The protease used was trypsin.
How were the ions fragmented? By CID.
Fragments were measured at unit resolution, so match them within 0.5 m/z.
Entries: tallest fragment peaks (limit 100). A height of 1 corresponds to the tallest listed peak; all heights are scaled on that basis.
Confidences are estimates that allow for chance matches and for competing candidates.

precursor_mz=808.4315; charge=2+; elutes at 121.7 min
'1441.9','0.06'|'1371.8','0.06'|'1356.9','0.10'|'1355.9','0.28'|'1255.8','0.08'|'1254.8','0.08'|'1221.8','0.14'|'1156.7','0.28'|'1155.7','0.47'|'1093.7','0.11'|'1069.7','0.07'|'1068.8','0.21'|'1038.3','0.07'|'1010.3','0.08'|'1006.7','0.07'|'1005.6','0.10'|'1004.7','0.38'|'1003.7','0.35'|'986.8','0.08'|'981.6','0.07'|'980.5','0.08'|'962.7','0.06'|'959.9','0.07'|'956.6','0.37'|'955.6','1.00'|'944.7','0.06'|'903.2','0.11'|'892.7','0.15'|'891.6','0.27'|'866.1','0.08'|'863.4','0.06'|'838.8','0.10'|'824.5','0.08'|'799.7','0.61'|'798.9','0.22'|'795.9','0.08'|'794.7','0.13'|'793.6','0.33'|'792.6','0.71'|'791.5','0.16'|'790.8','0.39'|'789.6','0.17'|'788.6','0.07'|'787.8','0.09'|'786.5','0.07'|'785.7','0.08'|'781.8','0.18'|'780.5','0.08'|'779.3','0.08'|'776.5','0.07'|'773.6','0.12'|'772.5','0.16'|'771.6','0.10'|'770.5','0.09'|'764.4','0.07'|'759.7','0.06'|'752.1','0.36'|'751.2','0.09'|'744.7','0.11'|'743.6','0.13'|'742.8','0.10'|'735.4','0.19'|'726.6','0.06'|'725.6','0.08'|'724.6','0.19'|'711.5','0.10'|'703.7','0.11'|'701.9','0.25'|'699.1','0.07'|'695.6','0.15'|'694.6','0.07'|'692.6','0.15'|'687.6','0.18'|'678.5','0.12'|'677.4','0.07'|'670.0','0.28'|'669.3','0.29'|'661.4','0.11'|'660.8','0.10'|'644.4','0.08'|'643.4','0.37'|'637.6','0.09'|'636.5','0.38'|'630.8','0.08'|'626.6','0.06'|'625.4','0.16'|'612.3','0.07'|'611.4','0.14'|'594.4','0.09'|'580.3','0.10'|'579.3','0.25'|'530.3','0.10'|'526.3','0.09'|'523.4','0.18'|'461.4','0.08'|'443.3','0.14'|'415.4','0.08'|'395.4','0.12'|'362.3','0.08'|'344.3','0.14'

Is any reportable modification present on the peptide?
Modifications to report: none.

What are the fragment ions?
y_3+ +GYR 395.4, y_4+ +Q 523.4, y_5+ +I 636.5, y_6+ +V 735.4, y_7+ +G 792.6, y_8+ +Y 955.6, y_9+ +I 1068.8, y_10+ +S 1155.7, y_11+ +V 1254.8, y_12+ +T 1355.9, y_12++ 678.5, b_3+ +PYT 362.3, b_4+ +V 461.4, b_6+ +SI 661.4, b_7+ +Y 824.5, b_9+ +GV 980.5, b_10+ +I 1093.7, b_11+ +Q 1221.8, b_13+ +GY 1441.9, b_3-H2O+ 344.3, b_4-H2O+ 443.3, b_6-H2O+ 643.4, b_9-H2O+ 962.7, prec-H2O++ 799.7, y_5+ iso1 637.6, b_6-H2O+ iso1 644.4, y_7+ iso1 793.6, y_8+ iso1 956.6, y_9+ iso1 1069.7, y_10+ iso1 1156.7, y_12+ iso1 1356.9

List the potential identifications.
PYTVSIYGVIQGYR
Conf.: 99%

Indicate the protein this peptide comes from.
Tenascin (TNC, P24821), residues 1139 to 1152.

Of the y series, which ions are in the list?
y3, y4, y5, y6, y7, y8, y9, y10, y11 and y12.

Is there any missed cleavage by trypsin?
None present.